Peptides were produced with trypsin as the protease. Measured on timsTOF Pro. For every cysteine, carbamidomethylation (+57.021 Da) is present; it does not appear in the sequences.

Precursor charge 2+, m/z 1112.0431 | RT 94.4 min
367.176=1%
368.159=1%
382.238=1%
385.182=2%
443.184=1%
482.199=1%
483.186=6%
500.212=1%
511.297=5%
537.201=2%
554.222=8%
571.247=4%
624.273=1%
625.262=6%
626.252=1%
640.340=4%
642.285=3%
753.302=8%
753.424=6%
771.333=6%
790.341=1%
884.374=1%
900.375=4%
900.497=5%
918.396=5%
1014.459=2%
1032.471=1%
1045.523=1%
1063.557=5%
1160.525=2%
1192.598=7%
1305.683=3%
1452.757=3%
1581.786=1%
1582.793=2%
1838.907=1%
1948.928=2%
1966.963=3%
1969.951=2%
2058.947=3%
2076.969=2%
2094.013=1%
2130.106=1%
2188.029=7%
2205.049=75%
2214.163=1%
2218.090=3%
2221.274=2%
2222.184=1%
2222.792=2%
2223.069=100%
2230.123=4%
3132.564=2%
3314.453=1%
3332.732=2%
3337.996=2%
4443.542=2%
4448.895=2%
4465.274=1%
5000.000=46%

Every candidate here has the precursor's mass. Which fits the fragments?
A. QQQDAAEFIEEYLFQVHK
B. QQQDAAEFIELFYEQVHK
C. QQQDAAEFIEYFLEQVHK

QQQDAAEFIEYFLEQVHK (C).

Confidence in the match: 99%
Labelled peaks:
b3-H2O 367.176
b3-NH3 368.159
b3 385.182
b4-H2O 482.199
b4-NH3 483.186
b4 500.212
y4 511.297
b5-NH3 554.222
b5 571.247
b6-H2O 624.273
b6-NH3 625.262
y5 640.340
b6 642.285
y6 753.424
b7 771.333
b8-H2O 900.375
y7 900.497
b8 918.396
b9-NH3 1014.459
y8 1063.557
b10 1160.525
y9 1192.598
y10 1305.683
y11 1452.757
y12 1581.786
y12 M+1 1582.793
y15 1838.907
y16-H2O 1948.928
y16 1966.963
b17-H2O 2058.947
b17 2076.969
prec 2223.069